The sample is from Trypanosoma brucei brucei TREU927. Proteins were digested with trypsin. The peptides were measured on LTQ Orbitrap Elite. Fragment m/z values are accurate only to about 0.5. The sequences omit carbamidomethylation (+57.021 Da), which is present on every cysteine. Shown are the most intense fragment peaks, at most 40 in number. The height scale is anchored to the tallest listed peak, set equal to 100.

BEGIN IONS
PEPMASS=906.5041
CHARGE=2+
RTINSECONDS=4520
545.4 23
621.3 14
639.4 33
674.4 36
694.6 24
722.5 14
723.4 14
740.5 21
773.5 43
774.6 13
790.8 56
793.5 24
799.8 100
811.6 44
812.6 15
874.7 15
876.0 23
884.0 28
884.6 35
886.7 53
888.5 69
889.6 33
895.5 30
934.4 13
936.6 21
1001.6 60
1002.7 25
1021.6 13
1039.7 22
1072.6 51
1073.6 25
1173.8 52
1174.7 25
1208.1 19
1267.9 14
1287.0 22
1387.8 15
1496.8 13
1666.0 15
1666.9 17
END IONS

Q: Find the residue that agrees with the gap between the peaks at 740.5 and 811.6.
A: The distance between the peaks is 71.1, which fits the residue mass of alanine (A), 71.0.

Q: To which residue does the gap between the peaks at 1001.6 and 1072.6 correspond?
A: That is a gap of 71.0, so it matches alanine (A) (residue mass 71.0).

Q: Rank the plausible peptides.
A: {"VDPLTLTAVEVEIDGIK": "99%"}

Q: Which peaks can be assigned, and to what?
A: 545.4: y5, 621.3: b6-H2O, 639.4: b6, 674.4: y6, 694.6: y13^2, 722.5: b7-H2O, 723.4: b7-NH3, 740.5: b7, 773.5: y7, 774.6: y7 isotope, 793.5: b8-H2O, 799.8: y15^2, 811.6: b8, 812.6: b8 isotope, 1001.6: y9, 1002.7: y9 isotope, 1021.6: b10-H2O, 1039.7: b10, 1072.6: y10, 1073.6: y10 isotope, 1173.8: y11, 1174.7: y11 isotope, 1267.9: b12, 1387.8: y13, 1666.0: b16, 1666.9: b16 isotope

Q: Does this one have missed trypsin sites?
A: Missed sites: 0.

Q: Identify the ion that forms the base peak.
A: At m/z 799.8: y15^2, corresponding to the last 15 residues (PLTLTAVEVEIDGIK), charge 2+.

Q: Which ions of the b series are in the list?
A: b6, b7, b8, b10, b12 and b16.

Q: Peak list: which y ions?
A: y5, y6, y7, y9, y10, y11, y13 and y15.